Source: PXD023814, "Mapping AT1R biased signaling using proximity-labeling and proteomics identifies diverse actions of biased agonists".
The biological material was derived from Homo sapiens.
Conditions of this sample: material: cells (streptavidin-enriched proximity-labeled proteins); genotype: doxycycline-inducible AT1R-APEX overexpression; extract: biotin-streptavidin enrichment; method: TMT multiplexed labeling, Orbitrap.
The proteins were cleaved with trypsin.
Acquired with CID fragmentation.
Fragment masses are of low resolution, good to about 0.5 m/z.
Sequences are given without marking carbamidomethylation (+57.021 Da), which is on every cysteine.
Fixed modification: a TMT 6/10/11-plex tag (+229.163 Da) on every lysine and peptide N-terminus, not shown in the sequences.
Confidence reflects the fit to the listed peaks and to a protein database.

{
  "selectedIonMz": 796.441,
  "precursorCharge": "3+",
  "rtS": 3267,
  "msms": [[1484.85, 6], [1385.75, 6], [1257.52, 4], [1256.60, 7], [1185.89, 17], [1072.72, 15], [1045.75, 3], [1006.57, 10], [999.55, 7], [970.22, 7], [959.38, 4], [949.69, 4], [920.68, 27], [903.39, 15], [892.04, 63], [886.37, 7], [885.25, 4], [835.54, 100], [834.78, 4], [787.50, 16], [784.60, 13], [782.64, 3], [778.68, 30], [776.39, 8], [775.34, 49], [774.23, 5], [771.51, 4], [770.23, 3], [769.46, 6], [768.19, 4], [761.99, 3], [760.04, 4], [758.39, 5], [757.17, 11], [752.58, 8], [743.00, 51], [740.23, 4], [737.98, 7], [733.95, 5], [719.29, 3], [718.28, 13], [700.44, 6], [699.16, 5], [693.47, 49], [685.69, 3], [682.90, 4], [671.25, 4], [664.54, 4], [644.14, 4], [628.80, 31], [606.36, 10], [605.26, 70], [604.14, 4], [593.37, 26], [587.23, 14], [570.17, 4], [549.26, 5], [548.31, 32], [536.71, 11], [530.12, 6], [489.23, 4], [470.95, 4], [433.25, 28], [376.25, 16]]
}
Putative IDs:
#1 LEETQELLAEVQGLGDGK 99%
Formula: C98[13C]8H177N23[15N]2O36; Monoisotopic mass: 2386.2997 Da; Explained intensity: 73%; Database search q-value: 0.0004; Species: Homo sapiens; Precursor neutral mass: 2386.301 Da; Residues whose order the peaks leave open: L1-E6, L8-A9
Peak identities: 835.54 -> b13²⁺, 605.26 -> y4, 892.04 -> b14²⁺, 743.00 -> b11²⁺, 693.47 -> b10²⁺, 775.34 -> y6, 548.31 -> y3, 628.80 -> b9²⁺, 433.25 -> y2, 920.68 -> b15²⁺, 376.25 -> y1, 1072.72 -> b7, 903.39 -> y7, 587.23 -> y4-H2O, 718.28 -> y5, 536.71 -> b7²⁺, 1006.57 -> b17²⁺, 606.36 -> y4 isotope, 776.39 -> y6 isotope, 1256.60 -> b9, 886.37 -> y7-NH3, 1385.75 -> b10, 1484.85 -> b11, 700.44 -> y5-H2O, 733.95 -> b11-H2O²⁺, 549.26 -> y3 isotope, 1257.52 -> b9 isotope, 959.38 -> b6, 719.29 -> y5 isotope